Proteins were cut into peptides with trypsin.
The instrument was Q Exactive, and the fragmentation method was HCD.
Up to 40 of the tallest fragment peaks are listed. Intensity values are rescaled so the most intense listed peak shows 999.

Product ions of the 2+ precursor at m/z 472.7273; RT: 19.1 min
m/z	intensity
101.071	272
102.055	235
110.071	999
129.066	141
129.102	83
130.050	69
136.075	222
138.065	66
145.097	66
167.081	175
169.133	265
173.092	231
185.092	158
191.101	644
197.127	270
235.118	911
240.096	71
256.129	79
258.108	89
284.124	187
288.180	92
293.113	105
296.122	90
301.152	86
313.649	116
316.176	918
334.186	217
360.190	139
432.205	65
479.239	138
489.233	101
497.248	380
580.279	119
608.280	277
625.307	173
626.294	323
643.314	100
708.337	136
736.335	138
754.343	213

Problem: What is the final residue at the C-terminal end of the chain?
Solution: A = alanine.

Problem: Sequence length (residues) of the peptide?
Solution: Peptide length = 8 residues.

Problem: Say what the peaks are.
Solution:
191.101	y2 +TA
235.118	b2 +HP
334.186	b3 +V
497.248	b4 +Y
626.294	b5 +E
313.649	b5(2+)
754.343	b6 +Q
173.092	y2-H2O
301.152	y3-H2O
316.176	b3-H2O
479.239	b4-H2O
608.280	b5-H2O
736.335	b6-H2O
169.133	PV-CO internal
197.127	PV internal
240.096	EQ-H2O internal
258.108	EQ internal
293.113	YE internal
360.190	PVY internal
489.233	PVYE internal
101.071	imm Q
102.055	imm E
110.071	imm H
136.075	imm Y

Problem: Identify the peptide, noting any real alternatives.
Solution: HPVYEQTA (prob. 0.99)

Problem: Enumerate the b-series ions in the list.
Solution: b2, b3, b4, b5 and b6.

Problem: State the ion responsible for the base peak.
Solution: The peak at m/z 110.071 is imm H: the immonium ion of histidine.